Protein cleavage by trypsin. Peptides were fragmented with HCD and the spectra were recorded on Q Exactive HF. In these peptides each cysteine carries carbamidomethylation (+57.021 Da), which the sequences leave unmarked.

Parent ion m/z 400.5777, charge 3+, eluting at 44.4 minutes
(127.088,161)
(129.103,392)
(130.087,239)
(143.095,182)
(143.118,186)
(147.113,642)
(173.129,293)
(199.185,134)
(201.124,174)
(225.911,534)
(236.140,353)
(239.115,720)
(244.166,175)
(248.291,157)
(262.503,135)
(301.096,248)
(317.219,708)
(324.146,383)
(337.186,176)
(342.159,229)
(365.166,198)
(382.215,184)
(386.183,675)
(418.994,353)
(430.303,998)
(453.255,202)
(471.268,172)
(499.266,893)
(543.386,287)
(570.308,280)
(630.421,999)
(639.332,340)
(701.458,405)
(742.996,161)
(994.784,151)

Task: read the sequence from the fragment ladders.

From precursor m/z 400.5777 and charge 3+, the neutral mass comes to 1198.711 Da.

y series, read from the C-terminus, beginning at water plus a proton (19.018):
y1 147.113: +128.095 = K
y3 317.219: +170.106 = a gap that fits A + V, or G + L/I (order open)
y4 430.303: +113.084 = L/I
y5 543.386: +113.083 = L/I
y6 630.421: +87.035 = S
y7 701.458: +71.037 = A
Delta (MH+ - last y): 498.26 = a gap that this step does not resolve

b series, reading in from the N-terminus, initial value a proton (1.007):
b2 239.115: +238.108 = a gap that fits H + T (order open)
b3 386.183: +147.068 = F
b4 499.266: +113.083 = L/I
b5 570.308: +71.042 = A

Together the steps give {238.108}FLASLL{170.106}K, with each open stretch written as its mass. Read L as L or I.

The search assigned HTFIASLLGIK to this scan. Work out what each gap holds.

HT weighs 238.107, for the gap of 238.108.
GI weighs 170.106, for the gap of 170.106.
Whole peptide: calculated 1198.707 Da, measured 1198.711.

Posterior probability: 99%
Identified fragments:
ion	m/z
y1-H2O	129.103
y1-NH3	130.087
y1	147.113
internal-SL-CO	173.129
internal-SL	201.124
b2	239.115
y3	317.219
b3	386.183
y4	430.303
b4	499.266
y5	543.386
b5	570.308
y6	630.421
b6-H2O	639.332
y7	701.458